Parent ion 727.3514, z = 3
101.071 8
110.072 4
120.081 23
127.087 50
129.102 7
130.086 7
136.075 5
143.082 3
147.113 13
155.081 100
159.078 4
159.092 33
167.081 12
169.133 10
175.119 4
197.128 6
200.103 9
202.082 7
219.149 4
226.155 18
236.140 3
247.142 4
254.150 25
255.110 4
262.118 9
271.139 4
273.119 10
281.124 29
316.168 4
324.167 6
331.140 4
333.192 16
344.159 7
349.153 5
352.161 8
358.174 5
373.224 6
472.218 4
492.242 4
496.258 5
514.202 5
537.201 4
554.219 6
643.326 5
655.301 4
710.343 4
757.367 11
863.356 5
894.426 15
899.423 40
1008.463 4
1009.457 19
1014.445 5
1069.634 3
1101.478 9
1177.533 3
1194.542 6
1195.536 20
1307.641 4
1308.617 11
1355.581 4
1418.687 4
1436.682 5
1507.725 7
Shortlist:
1. GPVFNSAAQLWN(deam)HNFYWK, very likely
Elemental formula: C105H138N26O26; Monoisotopic mass: 2179.0276 Da; Explained intensity: 75%; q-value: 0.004; Neutral mass: 2179.032 Da
Ion assignments:
- b2, 155.081
- a2, 127.087
- imm(W), 159.092
- b3, 254.150
- imm(F), 120.081
- y8, 1195.536
- y7, 1009.457
- a3, 226.155
- y2, 333.192
- y6, 894.426
- y1, 147.113
- y9, 1308.617
- y5, 757.367
- int PV-CO, 169.133
- int NSA, 273.119
- int FN, 262.118
- int AQ, 200.103
- imm(Q), 101.071
- int NSAA, 344.159
- y1-NH3, 130.086
- y11, 1507.725
- y1-H2O, 129.102
- int NS, 202.082
- int PV, 197.128
- y3, 496.258
- imm(Y), 136.075
- y4, 643.326
- y10, 1436.682
- int FNS, 349.153
- int N(deam)HNF, 514.202
- int SAAQ, 358.174
- int VF, 247.142
- b17-H2O(2+), 1008.463
- int AAQ, 271.139
- int FNS-H2O, 331.140
- int VF-CO, 219.149
- y2-NH3, 316.168
- int NSA-H2O, 255.110
- int SA, 159.078
- imm(H), 110.072
- int AA, 143.082
- b3-H2O, 236.140

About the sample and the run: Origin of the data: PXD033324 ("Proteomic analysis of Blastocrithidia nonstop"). Sample details: organism: Blastocrithidia nonstop; strain: p57; material: cells; extract: tryptic peptides (FASP). Proteins were digested with trypsin. Peptides were fragmented with HCD and the spectra were recorded on LTQ Orbitrap Elite.